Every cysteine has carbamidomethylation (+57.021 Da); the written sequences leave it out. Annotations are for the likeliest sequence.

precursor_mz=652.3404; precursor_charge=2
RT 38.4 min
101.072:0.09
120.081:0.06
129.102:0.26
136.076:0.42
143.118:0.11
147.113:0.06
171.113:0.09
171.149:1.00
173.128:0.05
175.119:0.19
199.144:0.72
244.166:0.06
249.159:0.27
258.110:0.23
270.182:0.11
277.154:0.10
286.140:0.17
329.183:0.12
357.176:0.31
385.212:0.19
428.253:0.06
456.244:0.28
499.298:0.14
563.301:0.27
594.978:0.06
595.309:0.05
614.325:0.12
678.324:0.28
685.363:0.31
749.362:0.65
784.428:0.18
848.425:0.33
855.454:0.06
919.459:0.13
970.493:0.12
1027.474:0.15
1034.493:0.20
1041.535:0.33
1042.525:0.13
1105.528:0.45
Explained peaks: [(143.118, "int(VA-CO)"), (171.113, "int(VA)"), (171.149, "a(2)+"), (175.119, "y(1)+"), (199.144, "b(2)+"), (258.110, "int(ADA)"), (270.182, "b(3)+"), (286.140, "int(VAD)"), (357.176, "int(VADA)"), (385.212, "b(4)+"), (428.253, "a(5)+"), (456.244, "b(5)+"), (499.298, "y(5)-CH4SO+"), (563.301, "y(5)+"), (614.325, "y(6)-CH4SO+"), (678.324, "y(6)+"), (685.363, "y(7)-CH4SO+"), (749.362, "y(7)+"), (784.428, "y(8)-CH4SO+"), (848.425, "y(8)+"), (919.459, "y(9)+"), (970.493, "y(10)-CH4SO+"), (1034.493, "y(10)+"), (1041.535, "y(11)-CH4SO+"), (1105.528, "y(11)+")]
Top candidate: VVADAVADGLM(ox)AR
Estimated confidence: almost certain
Modified residues: oxidation on M11
Theoretical neutral mass: 1302.6602 Da
Precursor error: +4.6 ppm
Matched intensity: 78%
Backbone bonds with an ion: 8 of 12
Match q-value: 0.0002
Stretches of unproven order: G9-A12

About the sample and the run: In terms of species, the sample is from Frankia alni. Sample details: strain: ACN14a. The digesting enzyme was trypsin. The peptides were measured on Q Exactive HF.